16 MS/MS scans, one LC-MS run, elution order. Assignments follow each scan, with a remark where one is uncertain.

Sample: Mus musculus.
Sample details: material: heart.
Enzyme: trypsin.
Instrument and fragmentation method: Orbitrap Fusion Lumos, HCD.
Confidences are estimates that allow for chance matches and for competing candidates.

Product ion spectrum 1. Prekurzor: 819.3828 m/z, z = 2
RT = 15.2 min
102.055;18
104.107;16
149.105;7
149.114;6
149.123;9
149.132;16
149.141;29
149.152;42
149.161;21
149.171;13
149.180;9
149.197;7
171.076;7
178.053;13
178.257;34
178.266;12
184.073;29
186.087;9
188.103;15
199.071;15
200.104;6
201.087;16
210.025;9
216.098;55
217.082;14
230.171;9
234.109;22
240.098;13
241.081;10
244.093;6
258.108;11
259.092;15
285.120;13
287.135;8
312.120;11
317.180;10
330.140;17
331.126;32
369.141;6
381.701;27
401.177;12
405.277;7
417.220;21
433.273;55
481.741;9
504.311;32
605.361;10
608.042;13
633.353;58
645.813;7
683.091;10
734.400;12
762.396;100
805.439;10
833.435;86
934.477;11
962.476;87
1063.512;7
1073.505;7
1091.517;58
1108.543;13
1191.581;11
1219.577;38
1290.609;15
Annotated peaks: {"234.109": "y2", "433.273": "b1", "504.311": "b2", "633.353": "b3", "762.396": "b4", "833.435": "b5", "962.476": "b6", "1091.517": "b7", "1219.577": "b8", "1290.609": "b9", "216.098": "y2-H2O", "217.082": "y2-NH3", "330.140": "y3-H2O", "331.126": "y3-NH3", "401.177": "y4-H2O", "1073.505": "b7-H2O", "405.277": "a1", "605.361": "a3", "734.400": "a4", "805.439": "a5", "934.477": "a6", "1191.581": "a8", "186.087": "internal AN", "200.104": "internal QA", "201.087": "internal AE", "240.098": "internal EQ-H2O", "241.081": "internal EE-H2O", "258.108": "internal EQ", "259.092": "internal EE", "287.135": "internal ANT", "102.055": "imm(E)"}
First choice: (+304.21)-QAEEAEEQANTN, firm
Explained intensity: 65%

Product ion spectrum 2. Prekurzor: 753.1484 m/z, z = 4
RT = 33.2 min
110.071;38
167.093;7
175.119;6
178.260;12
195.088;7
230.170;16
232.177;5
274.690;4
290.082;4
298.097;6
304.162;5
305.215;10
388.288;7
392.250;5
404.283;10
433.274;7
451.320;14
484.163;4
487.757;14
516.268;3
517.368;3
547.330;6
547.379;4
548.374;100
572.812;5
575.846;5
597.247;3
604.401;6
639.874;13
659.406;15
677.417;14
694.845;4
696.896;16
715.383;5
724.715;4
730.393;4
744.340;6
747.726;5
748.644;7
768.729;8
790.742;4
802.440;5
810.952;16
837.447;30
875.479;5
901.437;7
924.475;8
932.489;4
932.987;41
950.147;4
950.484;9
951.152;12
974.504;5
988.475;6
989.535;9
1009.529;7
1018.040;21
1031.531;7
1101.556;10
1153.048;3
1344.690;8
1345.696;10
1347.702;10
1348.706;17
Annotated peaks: {"451.320": "y1", "548.374": "y2", "274.690": "y2^2", "677.417": "y3", "837.447": "y4", "974.504": "y5", "487.757": "y5^2", "1031.531": "y6", "516.268": "y6^2", "572.812": "y7^2", "694.845": "y9^2", "433.274": "b1", "547.330": "b4^2", "575.846": "b5^2", "639.874": "b6^2", "696.896": "b7^2", "810.952": "b9^2", "875.479": "b10^2", "932.987": "b11^2", "989.535": "b12^2", "1018.040": "b13^2", "724.715": "b14^3", "659.406": "y3-H2O", "802.440": "b9-NH3^2", "924.475": "b11-NH3^2", "1009.529": "b13-NH3^2", "748.644": "parent-NH3^4", "167.093": "internal GH-CO", "195.088": "internal GH", "290.082": "internal C(+57.02)E", "298.097": "internal HC(+57.02)", "484.163": "internal GHC(+57.02)E", "110.071": "imm(H)", "305.215": "intact tag"}
First choice: (+304.21)-QK(+304.21)NNGQNLDEDLGHC(+57.02)EPK(+304.21) isolated at M+1, firm
Explained intensity: 68%

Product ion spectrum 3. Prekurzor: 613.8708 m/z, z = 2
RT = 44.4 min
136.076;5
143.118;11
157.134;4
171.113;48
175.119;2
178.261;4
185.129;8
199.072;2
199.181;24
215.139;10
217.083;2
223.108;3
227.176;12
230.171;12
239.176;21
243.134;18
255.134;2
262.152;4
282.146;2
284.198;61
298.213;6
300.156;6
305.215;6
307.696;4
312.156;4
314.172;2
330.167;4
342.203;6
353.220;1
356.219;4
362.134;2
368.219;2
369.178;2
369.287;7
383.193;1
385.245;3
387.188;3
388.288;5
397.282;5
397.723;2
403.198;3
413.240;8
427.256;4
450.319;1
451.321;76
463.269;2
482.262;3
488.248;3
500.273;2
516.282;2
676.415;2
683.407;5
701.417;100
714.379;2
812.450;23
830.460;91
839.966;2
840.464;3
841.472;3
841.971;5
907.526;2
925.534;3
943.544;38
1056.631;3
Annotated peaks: {"451.321": "y1", "701.417": "y3", "830.460": "y4", "943.544": "y5", "1056.631": "y6", "171.113": "b2", "284.198": "b3", "397.282": "b4", "683.407": "y3-H2O", "812.450": "y4-H2O", "925.534": "y5-H2O", "463.269": "y5-H2O^2", "143.118": "a2", "369.287": "a4", "157.134": "internal AI-CO", "185.129": "internal AI", "199.072": "internal ES-H2O", "199.181": "internal II-CO", "215.139": "internal IE-CO", "217.083": "internal ES", "227.176": "internal II", "243.134": "internal IE", "298.213": "internal AII", "312.156": "internal IES-H2O", "330.167": "internal IES", "356.219": "internal IIE", "427.256": "internal AIIE", "136.076": "imm(Y)", "305.215": "intact tag"}
First choice: VAIIESYK(+304.21), firm
Explained intensity: 82%

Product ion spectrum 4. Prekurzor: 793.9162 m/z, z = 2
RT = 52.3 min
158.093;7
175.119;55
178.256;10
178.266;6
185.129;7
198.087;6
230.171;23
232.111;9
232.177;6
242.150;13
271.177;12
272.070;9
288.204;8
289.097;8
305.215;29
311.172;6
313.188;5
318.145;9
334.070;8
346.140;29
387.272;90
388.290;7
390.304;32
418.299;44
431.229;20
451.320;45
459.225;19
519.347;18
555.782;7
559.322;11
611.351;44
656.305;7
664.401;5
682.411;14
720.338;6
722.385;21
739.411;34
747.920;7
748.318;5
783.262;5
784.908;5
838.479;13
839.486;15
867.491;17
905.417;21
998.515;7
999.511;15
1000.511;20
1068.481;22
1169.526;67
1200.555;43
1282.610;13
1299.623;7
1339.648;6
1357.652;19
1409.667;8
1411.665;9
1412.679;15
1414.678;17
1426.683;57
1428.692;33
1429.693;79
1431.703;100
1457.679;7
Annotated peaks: {"175.119": "y1", "288.204": "y2", "387.272": "y3", "559.322": "y5", "905.417": "y8", "1068.481": "y9", "1169.526": "y10", "418.299": "b1", "519.347": "b2", "682.411": "b3", "1200.555": "b8", "1299.623": "b9", "158.093": "y1-NH3", "271.177": "y2-NH3", "664.401": "b3-H2O", "390.304": "a1", "784.908": "parent-H2O^2", "305.215": "intact tag"}
First choice: (+304.21)-ITYGQ(+0.98)C(+57.02)GDVLR, tentative

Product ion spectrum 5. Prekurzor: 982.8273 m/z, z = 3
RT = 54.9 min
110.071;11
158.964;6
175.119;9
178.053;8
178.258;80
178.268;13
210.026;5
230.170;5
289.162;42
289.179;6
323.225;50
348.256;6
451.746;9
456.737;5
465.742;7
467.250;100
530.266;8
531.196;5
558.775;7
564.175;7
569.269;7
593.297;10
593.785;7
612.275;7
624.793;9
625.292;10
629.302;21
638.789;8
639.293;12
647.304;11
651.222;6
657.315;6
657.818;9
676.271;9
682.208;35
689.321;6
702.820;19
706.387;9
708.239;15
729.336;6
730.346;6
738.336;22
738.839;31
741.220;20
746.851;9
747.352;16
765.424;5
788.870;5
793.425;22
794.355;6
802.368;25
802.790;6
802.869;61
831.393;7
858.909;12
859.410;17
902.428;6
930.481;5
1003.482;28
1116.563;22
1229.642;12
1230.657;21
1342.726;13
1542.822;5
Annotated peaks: {"175.119": "y1", "289.162": "y3", "629.302": "y6", "730.346": "y7", "831.393": "y8", "902.428": "y9", "1003.482": "y10", "1229.642": "y12", "1342.726": "y13", "593.297": "b2", "706.387": "b3", "793.425": "b4", "930.481": "b5", "465.742": "b5^2", "530.266": "b6^2", "558.775": "b7^2", "638.789": "b8^2", "702.820": "b9^2", "738.336": "b10^2", "802.368": "b11^2", "858.909": "b12^2", "612.275": "y6-NH3", "456.737": "b5-H2O^2", "729.336": "b10-H2O^2", "765.424": "a4", "110.071": "imm(H)", "639.293": "b8^2 isotope", "738.839": "b10^2 isotope", "802.869": "b11^2 isotope", "859.410": "b12^2 isotope"}
First choice: (+304.21)-C(+57.02)QLSHEGC(+57.02)QAQLLITATTPQDGGR isolated at M+1, firm
Explained intensity: 46%

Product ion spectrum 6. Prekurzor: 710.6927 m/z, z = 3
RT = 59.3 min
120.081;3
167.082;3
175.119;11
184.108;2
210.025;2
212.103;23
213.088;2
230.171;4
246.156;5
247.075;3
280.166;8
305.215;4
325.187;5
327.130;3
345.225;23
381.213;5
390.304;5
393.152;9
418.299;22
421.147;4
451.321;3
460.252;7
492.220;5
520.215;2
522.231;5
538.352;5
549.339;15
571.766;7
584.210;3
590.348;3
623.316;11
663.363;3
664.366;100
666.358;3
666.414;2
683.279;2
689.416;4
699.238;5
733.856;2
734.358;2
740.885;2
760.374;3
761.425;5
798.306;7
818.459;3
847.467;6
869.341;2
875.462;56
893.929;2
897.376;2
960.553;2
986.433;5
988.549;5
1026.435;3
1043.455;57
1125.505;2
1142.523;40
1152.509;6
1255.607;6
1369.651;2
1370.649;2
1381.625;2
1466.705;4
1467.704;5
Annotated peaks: {"175.119": "y1", "246.156": "y2", "345.225": "y3", "460.252": "y4", "623.316": "y5", "760.374": "y6", "986.433": "y8", "1043.455": "y9", "522.231": "y9^2", "1142.523": "y10", "571.766": "y10^2", "1255.607": "y11", "1369.651": "y12", "1466.705": "y13", "733.856": "y13^2", "418.299": "b1", "549.339": "b2", "664.366": "b3", "761.425": "b4", "875.462": "b5", "988.549": "b6", "1026.435": "y9-NH3", "1125.505": "y10-NH3", "390.304": "a1", "847.467": "a5", "960.553": "a6", "184.108": "internal PN-CO", "212.103": "internal PN", "213.088": "internal DP", "247.075": "internal MD", "325.187": "internal PNI", "327.130": "internal DPN", "421.147": "internal GN(-17.03)EH", "305.215": "intact tag", "734.358": "y13^2 isotope", "1370.649": "y12 isotope", "1467.704": "y13 isotope"}
First choice: (+304.21)-IMDPNIVGN(-17.03)EHYDVAR, fair

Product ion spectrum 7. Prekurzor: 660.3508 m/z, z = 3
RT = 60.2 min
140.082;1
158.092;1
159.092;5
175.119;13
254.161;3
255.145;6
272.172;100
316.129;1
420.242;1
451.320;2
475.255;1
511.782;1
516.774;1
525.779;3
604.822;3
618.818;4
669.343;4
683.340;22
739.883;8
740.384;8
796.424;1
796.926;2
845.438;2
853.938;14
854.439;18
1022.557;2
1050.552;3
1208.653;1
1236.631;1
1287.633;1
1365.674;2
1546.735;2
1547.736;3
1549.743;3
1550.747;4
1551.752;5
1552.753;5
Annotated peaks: {"175.119": "y1", "272.172": "y2", "420.242": "b1", "475.255": "b7^2", "1050.552": "b8", "525.779": "b8^2", "1236.631": "b9", "618.818": "b9^2", "1365.674": "b10", "683.340": "b10^2", "739.883": "b11^2", "796.424": "b12^2", "853.938": "b13^2", "158.092": "y1-NH3", "254.161": "y2-H2O", "255.145": "y2-NH3", "845.438": "b6-NH3", "516.774": "b8-H2O^2", "1022.557": "a8", "316.129": "internal WE", "159.092": "imm(W)", "740.384": "b11^2 isotope", "796.926": "b12^2 isotope", "854.439": "b13^2 isotope"}
First choice: (+304.21)-DRGSAASTWELLDPR isolated at M+1, firm
Explained intensity: 87%

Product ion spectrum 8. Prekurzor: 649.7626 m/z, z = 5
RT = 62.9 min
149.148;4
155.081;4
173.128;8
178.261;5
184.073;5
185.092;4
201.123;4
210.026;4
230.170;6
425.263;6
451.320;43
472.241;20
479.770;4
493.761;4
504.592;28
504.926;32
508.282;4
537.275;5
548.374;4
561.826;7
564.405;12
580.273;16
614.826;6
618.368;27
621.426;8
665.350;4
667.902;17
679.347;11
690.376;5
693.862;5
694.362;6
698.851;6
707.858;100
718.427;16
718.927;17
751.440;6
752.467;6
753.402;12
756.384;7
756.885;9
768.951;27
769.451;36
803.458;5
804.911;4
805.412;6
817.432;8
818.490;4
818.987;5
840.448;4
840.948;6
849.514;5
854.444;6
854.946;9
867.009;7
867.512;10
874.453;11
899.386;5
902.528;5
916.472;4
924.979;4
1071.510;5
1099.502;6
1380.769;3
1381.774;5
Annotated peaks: {"451.320": "y1", "564.405": "y2", "621.426": "y3", "561.826": "y7^2", "618.368": "y8^2", "667.902": "y9^2", "718.427": "y10^2", "768.951": "y11^2", "818.490": "y12^2", "867.009": "y13^2", "580.273": "b2", "493.761": "b5^2", "614.826": "b7^2", "679.347": "b8^2", "707.858": "b9^2", "472.241": "b9^3", "756.384": "b10^2", "504.592": "b10^3", "804.911": "b11^2", "854.444": "b12^2", "698.851": "b9-H2O^2", "155.081": "internal GP", "173.128": "internal VT-CO", "201.123": "internal VT", "504.926": "b10^3 isotope", "718.927": "y10^2 isotope", "756.885": "b10^2 isotope", "769.451": "y11^2 isotope", "805.412": "b11^2 isotope", "818.987": "y12^2 isotope", "854.946": "b12^2 isotope", "867.512": "y13^2 isotope"}
First choice: (+304.21)-C(+57.02)DLHRLEEGPPVTTVLTREDGLK(+304.21) isolated at M+1, firm
Explained intensity: 75%

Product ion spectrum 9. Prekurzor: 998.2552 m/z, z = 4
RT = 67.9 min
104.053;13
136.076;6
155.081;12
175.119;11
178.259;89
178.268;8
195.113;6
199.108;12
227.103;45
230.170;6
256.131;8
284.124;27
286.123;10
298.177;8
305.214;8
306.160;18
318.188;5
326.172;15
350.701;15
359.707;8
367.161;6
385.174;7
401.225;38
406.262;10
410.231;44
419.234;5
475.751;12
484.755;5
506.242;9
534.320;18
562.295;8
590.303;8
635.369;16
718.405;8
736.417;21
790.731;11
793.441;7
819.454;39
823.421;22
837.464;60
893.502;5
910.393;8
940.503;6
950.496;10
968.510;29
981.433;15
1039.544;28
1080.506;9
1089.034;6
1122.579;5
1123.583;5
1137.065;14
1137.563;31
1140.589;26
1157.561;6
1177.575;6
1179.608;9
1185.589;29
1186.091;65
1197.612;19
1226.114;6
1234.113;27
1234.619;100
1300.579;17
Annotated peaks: {"175.119": "y1", "306.160": "y2", "506.242": "y4", "910.393": "y8", "981.433": "y9", "1080.506": "y10", "1300.579": "y12", "1137.065": "y17^2", "1185.589": "y18^2", "790.731": "y18^3", "1234.113": "y19^2", "406.262": "b1", "534.320": "b2", "635.369": "b3", "736.417": "b4", "837.464": "b5", "968.510": "b6", "1039.544": "b7", "1140.589": "b8", "1197.612": "b9", "718.405": "b4-H2O", "819.454": "b5-H2O", "950.496": "b6-H2O", "1122.579": "b8-H2O", "1179.608": "b9-H2O", "155.081": "internal GP", "195.113": "internal PP", "199.108": "internal PE-CO", "227.103": "internal PE", "256.131": "internal TGP", "284.124": "internal GPE", "326.172": "internal PEV", "385.174": "internal TGPE", "104.053": "imm(M)", "136.076": "imm(Y)", "305.214": "intact tag", "1123.583": "b8-H2O isotope", "1137.563": "y17^2 isotope", "1186.091": "y18^2 isotope", "1234.619": "y19^2 isotope"}
First choice: (+304.21)-TQTTTMATGPEVPPPWK(+304.21)QEGYVASSTEAEMR isolated at M+1, firm
Explained intensity: 71%

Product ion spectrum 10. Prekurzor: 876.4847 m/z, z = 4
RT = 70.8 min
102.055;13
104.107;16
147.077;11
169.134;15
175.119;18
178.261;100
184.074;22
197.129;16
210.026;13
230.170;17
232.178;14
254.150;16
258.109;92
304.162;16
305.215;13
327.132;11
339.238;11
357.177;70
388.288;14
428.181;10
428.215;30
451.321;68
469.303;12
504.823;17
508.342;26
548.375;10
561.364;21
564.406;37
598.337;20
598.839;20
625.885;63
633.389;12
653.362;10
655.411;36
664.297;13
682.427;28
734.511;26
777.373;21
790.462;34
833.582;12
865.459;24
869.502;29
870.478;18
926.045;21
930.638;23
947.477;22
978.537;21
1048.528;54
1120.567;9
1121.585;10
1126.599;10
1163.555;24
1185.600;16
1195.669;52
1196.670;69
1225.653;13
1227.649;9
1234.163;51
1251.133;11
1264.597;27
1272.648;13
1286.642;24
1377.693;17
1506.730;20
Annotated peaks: {"451.321": "y1", "564.406": "y2", "734.511": "y4", "833.582": "y5", "930.638": "y6", "865.459": "b5", "978.537": "b6", "1120.567": "b18^2", "102.055": "imm(E)", "305.215": "intact tag"}
First choice: (+304.21)-TTQTELPVENQPRPTAGDEMAPVGILK(+304.21) isolated at M+2, fair; or (+304.21)-TTQTELPVEN(+0.98)QPRPTAGDEMAPVGILK(+304.21) isolated at M+1, speculative

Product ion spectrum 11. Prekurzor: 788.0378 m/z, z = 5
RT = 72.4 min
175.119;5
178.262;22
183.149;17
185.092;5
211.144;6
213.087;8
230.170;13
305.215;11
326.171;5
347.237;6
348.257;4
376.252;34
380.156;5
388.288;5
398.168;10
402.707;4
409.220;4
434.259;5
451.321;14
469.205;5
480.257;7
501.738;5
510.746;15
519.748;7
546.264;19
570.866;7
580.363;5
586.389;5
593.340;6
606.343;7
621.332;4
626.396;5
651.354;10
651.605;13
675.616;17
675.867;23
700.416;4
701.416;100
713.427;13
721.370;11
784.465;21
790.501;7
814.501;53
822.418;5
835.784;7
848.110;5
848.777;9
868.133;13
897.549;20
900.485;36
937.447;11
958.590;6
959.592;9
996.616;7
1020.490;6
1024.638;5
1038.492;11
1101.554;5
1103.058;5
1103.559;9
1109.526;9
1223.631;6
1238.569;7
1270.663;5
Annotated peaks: {"451.321": "y1", "580.363": "y2", "570.866": "y4^2", "835.784": "y13^3", "868.133": "y14^3", "900.485": "y15^3", "376.252": "b1", "586.389": "b3", "701.416": "b4", "814.501": "b5", "1024.638": "b7", "348.257": "a1", "326.171": "internal PLD", "305.215": "intact tag"}
First choice: (+304.21)-APLDIPIPDPPPK(+304.21)DDEMETDK(+304.21)QEK(+304.21) isolated at M+1, good
Explained intensity: 40%

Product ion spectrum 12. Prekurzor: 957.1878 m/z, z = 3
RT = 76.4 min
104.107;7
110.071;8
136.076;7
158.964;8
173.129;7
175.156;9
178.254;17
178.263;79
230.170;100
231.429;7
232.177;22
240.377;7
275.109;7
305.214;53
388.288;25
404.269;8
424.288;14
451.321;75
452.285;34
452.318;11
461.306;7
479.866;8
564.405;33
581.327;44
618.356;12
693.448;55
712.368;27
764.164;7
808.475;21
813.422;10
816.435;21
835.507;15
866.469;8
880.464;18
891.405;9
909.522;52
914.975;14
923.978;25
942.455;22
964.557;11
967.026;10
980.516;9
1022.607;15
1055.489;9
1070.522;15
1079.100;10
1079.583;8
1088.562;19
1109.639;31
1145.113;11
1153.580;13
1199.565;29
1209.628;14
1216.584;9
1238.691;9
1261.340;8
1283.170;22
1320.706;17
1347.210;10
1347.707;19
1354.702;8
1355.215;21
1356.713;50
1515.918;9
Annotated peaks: {"451.321": "y1", "564.405": "y2", "693.448": "y3", "808.475": "y4", "909.522": "y5", "1022.607": "y6", "1109.639": "y7", "835.507": "y9^2", "1079.100": "y13^2", "452.285": "b1", "581.327": "b2", "712.368": "b3", "813.422": "b4", "942.455": "b5", "1070.522": "b6", "1199.565": "b7", "816.435": "b8^2", "880.464": "b9^2", "923.978": "b10^2", "980.516": "b11^2", "1088.562": "b13^2", "1209.628": "b15^2", "914.975": "b10-H2O^2", "424.288": "a1", "305.214": "intact tag"}
First choice: (+304.21)-FEMTEQEK(+304.21)QSITDELK(+304.21) isolated at M+1, firm
Explained intensity: 52%

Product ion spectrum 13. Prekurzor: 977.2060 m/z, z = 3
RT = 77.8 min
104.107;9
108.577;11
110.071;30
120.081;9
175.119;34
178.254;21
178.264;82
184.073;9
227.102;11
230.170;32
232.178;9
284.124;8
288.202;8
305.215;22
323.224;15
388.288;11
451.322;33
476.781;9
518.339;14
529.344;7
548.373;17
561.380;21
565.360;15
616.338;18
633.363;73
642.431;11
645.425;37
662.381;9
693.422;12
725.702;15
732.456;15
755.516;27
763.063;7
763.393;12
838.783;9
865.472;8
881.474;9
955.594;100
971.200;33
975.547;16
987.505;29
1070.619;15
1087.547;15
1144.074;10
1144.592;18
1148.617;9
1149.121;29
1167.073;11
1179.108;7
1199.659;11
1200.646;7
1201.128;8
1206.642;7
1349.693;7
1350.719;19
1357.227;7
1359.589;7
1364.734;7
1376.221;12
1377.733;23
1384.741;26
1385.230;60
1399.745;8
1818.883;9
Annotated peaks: {"175.119": "y1", "288.202": "y2", "529.344": "y4", "642.431": "y5", "755.516": "y6", "955.594": "y8", "1070.619": "y9", "1199.659": "y10", "1148.617": "y17^2", "518.339": "b2", "633.363": "b3", "865.472": "b10^2", "987.505": "b12^2", "1087.547": "b14^2", "1144.074": "b15^2", "1200.646": "b16^2", "1377.733": "b19^2", "616.338": "b3-NH3", "971.200": "parent-NH3^3", "305.215": "intact tag", "1149.121": "y17^2 isotope"}
First choice: (+304.21)-GRDPTSESYK(+304.21)EDAELLLQIR isolated at M+1, firm
Explained intensity: 42%

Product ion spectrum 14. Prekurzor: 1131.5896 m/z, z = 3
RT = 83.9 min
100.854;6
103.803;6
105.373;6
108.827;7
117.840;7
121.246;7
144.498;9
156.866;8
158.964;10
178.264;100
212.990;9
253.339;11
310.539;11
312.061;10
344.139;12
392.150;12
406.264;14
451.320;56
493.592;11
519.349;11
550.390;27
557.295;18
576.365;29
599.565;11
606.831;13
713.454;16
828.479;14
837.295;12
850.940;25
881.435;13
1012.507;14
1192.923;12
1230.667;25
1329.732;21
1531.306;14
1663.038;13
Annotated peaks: {"451.320": "y1", "550.390": "y2", "713.454": "y3", "828.479": "y4", "406.264": "b1", "519.349": "b2", "576.365": "b3", "1230.667": "b9", "1329.732": "b10"}
First choice: (+304.21)-TLGPNQESVVQNEIMVC(+57.02)ATSTDYVK(+304.21) isolated at M+1, good
Explained intensity: 35%

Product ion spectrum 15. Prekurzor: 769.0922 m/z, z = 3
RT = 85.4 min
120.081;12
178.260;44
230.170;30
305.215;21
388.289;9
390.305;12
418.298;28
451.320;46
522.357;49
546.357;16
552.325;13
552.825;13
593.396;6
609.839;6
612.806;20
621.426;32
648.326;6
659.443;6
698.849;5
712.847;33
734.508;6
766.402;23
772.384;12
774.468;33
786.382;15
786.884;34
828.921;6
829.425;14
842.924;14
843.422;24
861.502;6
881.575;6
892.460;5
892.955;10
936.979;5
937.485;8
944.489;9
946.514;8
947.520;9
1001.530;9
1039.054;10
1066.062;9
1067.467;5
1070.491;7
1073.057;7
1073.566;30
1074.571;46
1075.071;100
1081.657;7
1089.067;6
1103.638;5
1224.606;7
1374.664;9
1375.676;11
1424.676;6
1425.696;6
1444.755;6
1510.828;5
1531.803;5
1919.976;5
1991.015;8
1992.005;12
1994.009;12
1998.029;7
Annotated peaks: {"451.320": "y1", "522.357": "y2", "621.426": "y3", "734.508": "y4", "881.575": "y5", "1081.657": "y7", "609.839": "y8^2", "1444.755": "y10", "1531.803": "y11", "766.402": "y11^2", "944.489": "y14^2", "418.298": "b1", "546.357": "b2", "659.443": "b3", "774.468": "b4", "861.502": "b5", "1224.606": "b8", "1424.676": "b10", "390.305": "a1", "120.081": "imm(F)", "305.215": "intact tag"}
First choice: (+304.21)-LQLDSPEDAEFIVAK(+304.21) + a sodium ion in place of a proton (+21.982 Da) (site open), good

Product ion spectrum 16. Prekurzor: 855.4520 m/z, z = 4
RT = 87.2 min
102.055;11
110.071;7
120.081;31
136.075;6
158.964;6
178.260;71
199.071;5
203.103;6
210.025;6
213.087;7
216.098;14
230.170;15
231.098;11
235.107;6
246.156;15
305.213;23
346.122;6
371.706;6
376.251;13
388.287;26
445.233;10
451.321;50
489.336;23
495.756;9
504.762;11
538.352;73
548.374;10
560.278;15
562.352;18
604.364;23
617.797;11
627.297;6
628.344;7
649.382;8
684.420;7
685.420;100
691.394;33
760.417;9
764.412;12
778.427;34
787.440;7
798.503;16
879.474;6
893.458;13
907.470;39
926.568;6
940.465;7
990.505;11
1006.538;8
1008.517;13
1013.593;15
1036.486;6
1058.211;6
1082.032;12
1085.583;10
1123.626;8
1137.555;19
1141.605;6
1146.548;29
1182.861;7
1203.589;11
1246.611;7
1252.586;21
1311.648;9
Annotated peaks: {"451.321": "y1", "538.352": "y2", "685.420": "y3", "798.503": "y4", "926.568": "y5", "1013.593": "y6", "376.251": "b1", "489.336": "b2", "604.364": "b3", "691.394": "b4", "778.427": "b5", "907.470": "b6", "1008.517": "b7", "1137.555": "b8", "1252.586": "b9", "1082.032": "b14^2", "1146.548": "b15^2", "1246.611": "b17^2", "760.417": "b5-H2O", "990.505": "b7-H2O", "879.474": "a6", "203.103": "internal ET-CO", "213.087": "internal ET-H2O", "216.098": "internal SQ", "231.098": "internal ET", "235.107": "internal FS", "346.122": "internal TED", "562.352": "internal EK(+304.21)", "649.382": "internal SEK(+304.21)", "764.412": "internal DSEK(+304.21)", "102.055": "imm(E)", "120.081": "imm(F)", "305.213": "intact tag"}
First choice: (+304.21)-AIDSSETEDFDSEK(+304.21)EISQIFSK(+304.21) isolated at M+1, firm
Explained intensity: 67%